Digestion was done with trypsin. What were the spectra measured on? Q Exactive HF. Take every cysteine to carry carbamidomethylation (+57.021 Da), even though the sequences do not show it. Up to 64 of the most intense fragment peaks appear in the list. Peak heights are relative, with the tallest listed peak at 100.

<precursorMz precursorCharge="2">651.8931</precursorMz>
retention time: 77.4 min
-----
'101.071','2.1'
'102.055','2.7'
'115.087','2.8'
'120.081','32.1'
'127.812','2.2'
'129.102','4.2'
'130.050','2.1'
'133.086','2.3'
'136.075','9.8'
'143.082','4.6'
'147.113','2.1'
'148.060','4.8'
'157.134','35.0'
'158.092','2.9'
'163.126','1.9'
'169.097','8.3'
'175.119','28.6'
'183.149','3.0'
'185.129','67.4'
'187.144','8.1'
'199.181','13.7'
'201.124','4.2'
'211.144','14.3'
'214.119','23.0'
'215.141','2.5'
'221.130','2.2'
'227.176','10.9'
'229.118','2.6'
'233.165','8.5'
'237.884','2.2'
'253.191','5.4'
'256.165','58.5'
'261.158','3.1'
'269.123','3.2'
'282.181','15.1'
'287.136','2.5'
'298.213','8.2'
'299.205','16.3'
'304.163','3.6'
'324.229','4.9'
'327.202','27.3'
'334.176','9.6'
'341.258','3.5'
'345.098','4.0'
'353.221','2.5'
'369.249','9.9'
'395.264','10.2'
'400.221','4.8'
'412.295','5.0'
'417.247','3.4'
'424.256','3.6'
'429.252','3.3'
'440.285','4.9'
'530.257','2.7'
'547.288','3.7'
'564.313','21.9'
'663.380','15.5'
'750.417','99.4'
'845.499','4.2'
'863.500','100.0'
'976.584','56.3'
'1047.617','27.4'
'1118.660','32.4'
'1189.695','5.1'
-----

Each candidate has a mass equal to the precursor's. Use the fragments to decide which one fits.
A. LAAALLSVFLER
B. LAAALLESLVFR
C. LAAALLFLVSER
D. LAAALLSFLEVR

A = LAAALLSVFLER.

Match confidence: 0.99
Peak identities: 102.055 is immonium E; 115.087 is internal AA-CO; 120.081 is immonium F; 143.082 is internal AA; 157.134 is a2; 158.092 is y1-NH3; 175.119 is y1; 185.129 is b2; 199.181 is internal LL-CO; 201.124 is internal LS; 214.119 is internal AAA; 227.176 is internal LL; 233.165 is internal FL-CO; 256.165 is b3; 261.158 is internal FL; 287.136 is y2-NH3; 298.213 is internal ALL; 299.205 is a4; 304.163 is y2; 327.202 is b4; 334.176 is internal SVF; 369.249 is internal AALL; 400.221 is y3-NH3; 412.295 is a5; 417.247 is y3; 440.285 is b5; 547.288 is y4-NH3; 564.313 is y4; 663.380 is y5; 750.417 is y6; 845.499 is y7-H2O; 863.500 is y7; 976.584 is y8; 1047.617 is y9; 1118.660 is y10; 1189.695 is y11